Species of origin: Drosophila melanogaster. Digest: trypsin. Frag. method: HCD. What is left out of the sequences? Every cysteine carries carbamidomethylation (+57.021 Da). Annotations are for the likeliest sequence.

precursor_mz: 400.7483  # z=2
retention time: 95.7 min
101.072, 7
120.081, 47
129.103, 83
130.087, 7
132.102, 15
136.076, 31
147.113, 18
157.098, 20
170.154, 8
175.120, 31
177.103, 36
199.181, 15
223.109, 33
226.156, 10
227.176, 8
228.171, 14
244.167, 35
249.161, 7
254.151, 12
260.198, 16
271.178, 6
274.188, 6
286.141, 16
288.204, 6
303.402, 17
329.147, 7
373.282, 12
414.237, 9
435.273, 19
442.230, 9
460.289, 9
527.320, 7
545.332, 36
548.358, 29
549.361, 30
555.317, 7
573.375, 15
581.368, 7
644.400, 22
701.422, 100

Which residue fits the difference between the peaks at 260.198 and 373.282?
The gap amounts to 113.084; the matching residue is leucine or isoleucine (L/I) at residue mass 113.084.

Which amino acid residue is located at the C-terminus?
Lysine, K.

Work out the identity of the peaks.
- y1+, 147.113
- y2+, 260.198
- y3+, 373.282
- y5+, 545.332
- y6+, 644.400
- y7+, 701.422
- b2+, 157.098
- y1-NH3+, 130.087
- y5-H2O+, 527.320
- a2+, 129.103
- a3+, 228.171
- internal LL-CO, 199.181
- internal LL, 227.176
- internal GDL, 286.141
- internal GVGD, 329.147

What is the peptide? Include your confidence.
VGVGDLLK
Estimated probability: 0.99
Alternative assignments: nothing close

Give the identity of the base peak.
m/z 701.422, ion y7+, the last 7 residues (GVGDLLK), charge 1+.

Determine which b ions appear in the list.
b2.